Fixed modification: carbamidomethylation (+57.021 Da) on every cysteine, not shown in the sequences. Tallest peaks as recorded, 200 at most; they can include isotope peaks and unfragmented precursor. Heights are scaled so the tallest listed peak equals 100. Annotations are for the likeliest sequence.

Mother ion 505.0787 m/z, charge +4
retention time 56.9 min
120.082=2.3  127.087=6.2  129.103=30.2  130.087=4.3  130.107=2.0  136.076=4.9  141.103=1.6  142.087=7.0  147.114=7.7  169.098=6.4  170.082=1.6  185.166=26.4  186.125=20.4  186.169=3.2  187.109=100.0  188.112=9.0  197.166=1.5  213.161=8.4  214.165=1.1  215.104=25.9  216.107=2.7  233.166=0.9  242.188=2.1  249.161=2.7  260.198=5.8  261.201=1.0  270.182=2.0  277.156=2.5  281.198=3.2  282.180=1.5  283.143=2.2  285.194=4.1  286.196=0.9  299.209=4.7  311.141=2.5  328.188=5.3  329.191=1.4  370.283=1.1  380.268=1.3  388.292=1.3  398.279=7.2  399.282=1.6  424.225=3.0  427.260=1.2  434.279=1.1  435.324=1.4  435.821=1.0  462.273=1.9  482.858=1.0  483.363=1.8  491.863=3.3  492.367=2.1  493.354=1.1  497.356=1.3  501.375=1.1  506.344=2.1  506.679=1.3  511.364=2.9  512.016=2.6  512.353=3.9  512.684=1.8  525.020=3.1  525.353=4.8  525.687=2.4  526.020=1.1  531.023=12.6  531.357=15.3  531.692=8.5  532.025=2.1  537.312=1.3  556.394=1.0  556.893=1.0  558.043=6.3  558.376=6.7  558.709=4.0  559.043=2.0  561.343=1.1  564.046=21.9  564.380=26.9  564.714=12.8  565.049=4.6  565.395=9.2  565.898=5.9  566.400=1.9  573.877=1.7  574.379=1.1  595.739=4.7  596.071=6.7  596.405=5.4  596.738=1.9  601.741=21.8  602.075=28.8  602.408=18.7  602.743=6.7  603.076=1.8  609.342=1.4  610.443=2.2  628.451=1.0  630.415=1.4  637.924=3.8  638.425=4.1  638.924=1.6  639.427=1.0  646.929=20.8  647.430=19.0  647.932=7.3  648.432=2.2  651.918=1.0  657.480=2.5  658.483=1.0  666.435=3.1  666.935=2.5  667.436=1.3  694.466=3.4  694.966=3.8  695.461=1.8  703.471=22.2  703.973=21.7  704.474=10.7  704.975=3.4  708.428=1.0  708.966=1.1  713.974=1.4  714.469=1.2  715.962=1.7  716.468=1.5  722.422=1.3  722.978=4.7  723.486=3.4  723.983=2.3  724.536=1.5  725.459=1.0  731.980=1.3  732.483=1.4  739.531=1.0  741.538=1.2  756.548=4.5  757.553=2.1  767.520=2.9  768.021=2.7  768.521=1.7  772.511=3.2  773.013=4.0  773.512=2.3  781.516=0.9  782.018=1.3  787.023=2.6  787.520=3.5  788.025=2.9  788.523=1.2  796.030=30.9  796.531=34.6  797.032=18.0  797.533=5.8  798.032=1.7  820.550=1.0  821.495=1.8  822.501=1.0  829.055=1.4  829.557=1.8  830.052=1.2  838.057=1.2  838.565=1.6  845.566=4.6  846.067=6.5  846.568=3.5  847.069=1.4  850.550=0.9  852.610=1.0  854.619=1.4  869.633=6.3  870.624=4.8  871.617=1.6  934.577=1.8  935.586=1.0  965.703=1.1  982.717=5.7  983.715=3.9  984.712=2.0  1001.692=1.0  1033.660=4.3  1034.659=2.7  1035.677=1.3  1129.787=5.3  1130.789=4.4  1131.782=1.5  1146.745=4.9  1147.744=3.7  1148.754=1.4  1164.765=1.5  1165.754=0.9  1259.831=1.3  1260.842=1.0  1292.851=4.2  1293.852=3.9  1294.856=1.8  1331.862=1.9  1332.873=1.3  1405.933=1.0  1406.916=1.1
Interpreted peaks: y(1) +K = 147.11; y(2) +I = 260.20; y(3) +K = 388.29; y(4) +I = 501.38; y(5) +R = 657.48; y(6) +V = 756.55; y(7) +L = 869.63; y(7)^2 = 435.32; y(8) +L = 982.72; y(8)^2 = 491.86; y(9) +F = 1129.79; y(9)^2 = 565.40; y(10) +Y = 1292.85; y(10)^2 = 646.93; y(11) +I = 1405.93; y(11)^2 = 703.47; y(12)^2 +K = 767.52; y(12)^3 = 512.02; y(13)^2 +G = 796.03; y(13)^3 = 531.02; y(14)^2 +V = 845.57; y(14)^3 = 564.05; y(15)^3 +I = 601.74; b(2) +DV = 215.10; b(3) +I = 328.19; b(4) +V = 427.26; b(7) +GKI = 725.46; y(1)-18 = 129.10; y(1)-17 = 130.09; y(2)-18 = 242.19; y(3)-18 = 370.28; y(7)-17 = 852.61; y(13)-17^2 = 787.52; b(7)-17 = 708.43; a(2) = 187.11; internal VI-28 = 185.17; internal GK = 186.13; internal VI = 213.16; internal IY-28 = 249.16; internal IVG = 270.18; internal IY = 277.16; internal YF-28 = 283.14; internal VGK = 285.19; internal GKI = 299.21; internal YF = 311.14; internal IVGK = 398.28; internal IYF = 424.23; internal GKIY = 462.27; internal VRIK = 497.36; internal IYFL = 537.31; imm. F = 120.08; imm. Y = 136.08; y(1)-18 iso1 = 130.11; internal VI-28 iso1 = 186.17; a(2) iso1 = 188.11; internal VI iso1 = 214.17; b(2) iso1 = 216.11; y(2) iso1 = 261.20; internal VGK iso1 = 286.20; b(3) iso1 = 329.19; internal IVGK iso1 = 399.28; y(8)^2 iso1 = 492.37; y(12)^3 iso1 = 512.35; y(12)^3 iso2 = 512.68; y(13)^3 iso1 = 531.36; y(13)^3 iso2 = 531.69; y(13)^3 iso3 = 532.03; y(14)^3 iso1 = 564.38; y(14)^3 iso2 = 564.71; y(14)^3 iso3 = 565.05; y(9)^2 iso1 = 565.90; y(9)^2 iso2 = 566.40; y(15)^3 iso1 = 602.08; y(15)^3 iso2 = 602.41; y(15)^3 iso3 = 602.74; y(10)^2 iso1 = 647.43; y(10)^2 iso2 = 647.93; y(10)^2 iso3 = 648.43; y(5) iso1 = 658.48; y(11)^2 iso1 = 703.97; y(11)^2 iso2 = 704.47; y(11)^2 iso3 = 704.98; y(6) iso1 = 757.55; y(12)^2 iso1 = 768.02; y(12)^2 iso2 = 768.52; y(13)-17^2 iso1 = 788.03; y(13)-17^2 iso2 = 788.52; y(13)^2 iso1 = 796.53; y(13)^2 iso2 = 797.03; y(13)^2 iso3 = 797.53; y(14)^2 iso1 = 846.07; y(14)^2 iso2 = 846.57; y(14)^2 iso3 = 847.07; y(8) iso1 = 983.72; y(8) iso2 = 984.71; y(9) iso1 = 1130.79; y(10) iso1 = 1293.85; y(10) iso2 = 1294.86
What it could be:
1) DVIVGKIYFLLVRIKIK | near certain
Modifications: none | Elemental formula: C99H169N23O21 | Monoisotopic mass: 2016.2863 Da | Error: -0.3 ppm | Cleavages seen: 15 of 16 | Neutral mass: 2016.286 Da

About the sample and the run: The sample originates from Homo sapiens. Digestion of the proteins employed trypsin. Fragmentation technique: HCD.